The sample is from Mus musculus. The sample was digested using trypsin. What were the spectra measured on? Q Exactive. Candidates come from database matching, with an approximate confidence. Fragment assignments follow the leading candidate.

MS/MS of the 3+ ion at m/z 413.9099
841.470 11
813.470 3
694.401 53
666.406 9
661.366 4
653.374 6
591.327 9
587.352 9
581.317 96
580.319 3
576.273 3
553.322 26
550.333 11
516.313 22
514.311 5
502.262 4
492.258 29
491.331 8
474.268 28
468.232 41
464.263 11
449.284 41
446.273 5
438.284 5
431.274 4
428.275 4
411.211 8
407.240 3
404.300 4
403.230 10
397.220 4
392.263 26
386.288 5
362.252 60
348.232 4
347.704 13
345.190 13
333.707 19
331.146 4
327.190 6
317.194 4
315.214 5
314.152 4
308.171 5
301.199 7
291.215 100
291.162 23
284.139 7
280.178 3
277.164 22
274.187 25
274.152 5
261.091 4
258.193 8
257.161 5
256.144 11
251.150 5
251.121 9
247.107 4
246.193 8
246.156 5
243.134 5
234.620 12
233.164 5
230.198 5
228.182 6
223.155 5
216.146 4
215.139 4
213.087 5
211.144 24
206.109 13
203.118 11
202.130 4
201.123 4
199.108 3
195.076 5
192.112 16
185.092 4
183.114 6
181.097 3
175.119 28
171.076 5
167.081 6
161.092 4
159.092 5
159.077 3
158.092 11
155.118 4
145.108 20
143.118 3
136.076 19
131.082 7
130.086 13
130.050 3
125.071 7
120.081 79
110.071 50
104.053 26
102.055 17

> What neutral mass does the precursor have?
1238.708 Da; that is (m/z − 1.00728) times 3.

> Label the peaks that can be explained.
y1 +R 175.119, y2 +V 274.187, y3 +E 403.230, y4 +L 516.313, y5 +H 653.374, y5++ 327.190, b1 +(+144.10)-L 258.193, b3 +SE 474.268, b4 +L 587.352, y1-NH3 158.092, y2-NH3 257.161, a1 230.198, a3 446.273, immonium E 102.055, immonium H 110.071, cleaved tag 145.108

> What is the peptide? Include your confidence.
(+144.10)-LSELHLEVR
Confidence: 99%